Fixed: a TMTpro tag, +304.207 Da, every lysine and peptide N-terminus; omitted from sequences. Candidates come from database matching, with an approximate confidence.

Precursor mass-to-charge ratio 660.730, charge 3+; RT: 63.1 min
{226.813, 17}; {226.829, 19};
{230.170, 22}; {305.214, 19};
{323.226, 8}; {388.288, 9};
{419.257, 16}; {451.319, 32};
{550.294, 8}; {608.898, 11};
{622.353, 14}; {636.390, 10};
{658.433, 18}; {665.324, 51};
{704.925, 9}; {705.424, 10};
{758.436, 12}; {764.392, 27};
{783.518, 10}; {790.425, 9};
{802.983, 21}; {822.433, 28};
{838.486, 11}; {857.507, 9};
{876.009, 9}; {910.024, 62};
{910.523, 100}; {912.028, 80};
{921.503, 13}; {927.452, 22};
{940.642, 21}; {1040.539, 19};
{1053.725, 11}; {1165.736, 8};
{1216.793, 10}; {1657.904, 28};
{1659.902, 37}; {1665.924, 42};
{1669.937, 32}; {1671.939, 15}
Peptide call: NMDVYLGKK (firm, 99%)
Modified residues: only the fixed ones
Molecular formula: C71[13C]21H153N15[15N]6O23S
Matched intensity: 29%
Backbone bonds with an ion: 7 of 8
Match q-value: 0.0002
Protein match: Small ribosomal subunit protein bS1 (rpsA, Q6MP05)
Residues: 176-184
Residues the ladder does not order: G7-K8
Fragment assignments: 305.214 [intact tag], 419.257 [b1], 451.319 [y1], 550.294 [b2], 608.898 [y5++], 658.433 [y6++], 665.324 [b3], 764.392 [b4], 927.452 [b5], 940.642 [y3], 1040.539 [b6], 1053.725 [y4], 1216.793 [y5]

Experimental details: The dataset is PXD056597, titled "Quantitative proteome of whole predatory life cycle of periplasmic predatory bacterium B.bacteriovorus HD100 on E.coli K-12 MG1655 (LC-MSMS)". The sample analysed here came from Bdellovibrio bacteriovorus HD100. Digestion enzyme: trypsin. Instrument used: Orbitrap Fusion Lumos.